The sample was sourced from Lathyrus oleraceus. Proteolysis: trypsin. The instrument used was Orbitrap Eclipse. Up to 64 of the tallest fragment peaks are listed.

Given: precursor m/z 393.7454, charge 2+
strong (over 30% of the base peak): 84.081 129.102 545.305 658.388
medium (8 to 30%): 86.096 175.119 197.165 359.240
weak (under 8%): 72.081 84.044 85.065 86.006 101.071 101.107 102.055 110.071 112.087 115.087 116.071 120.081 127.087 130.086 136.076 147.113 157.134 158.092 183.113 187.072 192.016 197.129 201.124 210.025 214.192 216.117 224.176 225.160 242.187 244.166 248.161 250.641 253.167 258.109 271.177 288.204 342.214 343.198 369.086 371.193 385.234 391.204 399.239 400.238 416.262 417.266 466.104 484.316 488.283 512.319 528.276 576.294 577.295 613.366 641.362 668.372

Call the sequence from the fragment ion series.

The precursor ion (m/z 393.7454, charge 2+) has a neutral mass of 785.476 Da.

y ladder from the C-terminus, baseline water + proton = 19.018:
y1 175.119: +156.101 = R
y2 288.204: +113.085 = L/I
y3 359.240: +71.036 = A
y4 488.283: +129.043 = E
y5 545.305: +57.022 = G
y6 658.388: +113.083 = L/I
The gap from the last y ion to the whole peptide (MH+) is 128.10, which corresponds to K

For the matched peptide, KLGEAIR, the calculated mass is 785.476 Da. Telling L from I takes more than these masses.

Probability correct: 99%
What each peak is: 84.08 [immonium K-NH3], 545.31 [y5], 658.39 [y6], 175.12 [y1], 86.10 [immonium L/I], 359.24 [y3], 84.04 [immonium E-H2O], 371.19 [internal-LGEA], 158.09 [y1-NH3], 258.11 [internal-GEA], 271.18 [y2-NH3], 288.20 [y2], 385.23 [parent-NH3++], 641.36 [y6-NH3], 224.18 [b2-H2O], 101.11 [a1], 342.21 [y3-NH3], 488.28 [y4], 225.16 [b2-NH3], 102.06 [immonium E], 528.28 [y5-NH3], 112.09 [immonium R-NH3], 242.19 [b2], 214.19 [a2]